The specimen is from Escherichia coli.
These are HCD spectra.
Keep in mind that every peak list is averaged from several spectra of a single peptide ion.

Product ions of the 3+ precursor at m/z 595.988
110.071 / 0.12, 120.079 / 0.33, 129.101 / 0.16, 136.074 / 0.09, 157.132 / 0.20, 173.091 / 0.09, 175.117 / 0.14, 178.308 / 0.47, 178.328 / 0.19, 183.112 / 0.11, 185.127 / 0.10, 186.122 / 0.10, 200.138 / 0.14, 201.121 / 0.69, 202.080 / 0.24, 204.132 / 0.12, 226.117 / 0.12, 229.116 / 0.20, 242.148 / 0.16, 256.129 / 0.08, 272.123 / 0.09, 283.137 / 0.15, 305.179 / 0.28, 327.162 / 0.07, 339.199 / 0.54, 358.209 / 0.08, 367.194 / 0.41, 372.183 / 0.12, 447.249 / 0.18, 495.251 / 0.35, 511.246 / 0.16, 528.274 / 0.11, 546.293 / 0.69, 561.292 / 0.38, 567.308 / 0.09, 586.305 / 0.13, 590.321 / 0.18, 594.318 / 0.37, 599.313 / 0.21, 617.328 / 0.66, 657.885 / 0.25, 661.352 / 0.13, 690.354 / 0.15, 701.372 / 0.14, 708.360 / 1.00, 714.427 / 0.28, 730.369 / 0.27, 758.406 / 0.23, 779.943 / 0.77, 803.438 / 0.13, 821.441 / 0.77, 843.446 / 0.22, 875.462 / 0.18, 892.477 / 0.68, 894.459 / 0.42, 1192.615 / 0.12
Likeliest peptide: E(pyro)AAIQVSNVAIFNAATGK, probability 99%
Theoretical neutral mass: 1784.9421 Da
Species: Escherichia coli
Interpreted peaks:
y2	204.132
y3	305.179
y5	447.249
y6	561.292
y7	708.360
y8	821.441
y9	892.477
y12	1192.615
b4	367.194
b5	495.251
b6	594.318
b9	894.459
y1-H2O	129.101
y2-H2O	186.122
y4-H2O	358.209
y7-H2O	690.354
y8-H2O	803.438
y14-H2O++	701.372
y15-NH3++	758.406
a3	226.117
a4	339.199
int(AI-CO)	157.132
int(AT)	173.091
int(AI)	185.127
int(SN)	202.080
int(IQ)	242.148
int(SNVA)	372.183
immonium F	120.079